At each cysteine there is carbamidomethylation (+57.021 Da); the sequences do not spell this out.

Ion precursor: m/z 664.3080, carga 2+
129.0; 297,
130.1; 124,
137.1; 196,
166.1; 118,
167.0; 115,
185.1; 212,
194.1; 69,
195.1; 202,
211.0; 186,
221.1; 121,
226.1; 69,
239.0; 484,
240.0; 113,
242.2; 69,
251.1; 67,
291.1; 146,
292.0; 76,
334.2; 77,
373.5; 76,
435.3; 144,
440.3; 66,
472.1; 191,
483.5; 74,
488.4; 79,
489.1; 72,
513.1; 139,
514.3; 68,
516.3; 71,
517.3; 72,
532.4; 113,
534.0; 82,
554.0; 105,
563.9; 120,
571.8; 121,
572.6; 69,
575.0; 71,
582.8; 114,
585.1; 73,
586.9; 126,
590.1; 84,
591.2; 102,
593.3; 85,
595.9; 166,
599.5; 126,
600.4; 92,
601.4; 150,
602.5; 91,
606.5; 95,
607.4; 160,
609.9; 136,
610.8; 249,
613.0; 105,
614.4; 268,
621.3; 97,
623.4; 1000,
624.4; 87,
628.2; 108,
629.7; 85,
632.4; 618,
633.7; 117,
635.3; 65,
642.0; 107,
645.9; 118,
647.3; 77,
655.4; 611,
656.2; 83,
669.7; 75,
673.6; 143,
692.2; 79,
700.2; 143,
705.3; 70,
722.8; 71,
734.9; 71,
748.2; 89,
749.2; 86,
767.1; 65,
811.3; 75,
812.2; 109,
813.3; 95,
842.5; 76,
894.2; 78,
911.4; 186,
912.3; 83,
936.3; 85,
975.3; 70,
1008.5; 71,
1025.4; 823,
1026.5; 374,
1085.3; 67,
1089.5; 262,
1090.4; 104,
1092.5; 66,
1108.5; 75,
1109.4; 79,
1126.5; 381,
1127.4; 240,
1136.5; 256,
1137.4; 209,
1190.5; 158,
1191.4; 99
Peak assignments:
185.1 y1
435.3 y3
812.2 y6
975.3 y7
1089.5 y8
1190.5 y9
595.9 y9(2+)
239.0 b2
516.3 b4
221.1 b2-H2O
211.0 a2
655.4 precursor-H2O(2+)
1090.4 y8 isotope
1191.4 y9 isotope
Best match: HTNYTM[Oxidation]EHIR[Label:13C(6)15N(4)] 0.99
Modifications: oxidation on M6 and a heavy SILAC label on R10; Molecular formula: C49[13C]6H84N14[15N]4O18S; Monoisotopic mass: 1326.6014 Da; Matched intensity: 19%; Measured neutral mass: 1326.601 Da; Residues whose order the peaks leave open: T5-E7, H8-I9

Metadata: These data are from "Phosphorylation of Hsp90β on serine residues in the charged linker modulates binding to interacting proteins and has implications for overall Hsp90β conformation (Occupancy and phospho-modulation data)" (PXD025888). Taxon: Homo sapiens. Acquisition was done on Orbitrap Fusion. Fragment m/z values are accurate only to about 0.5.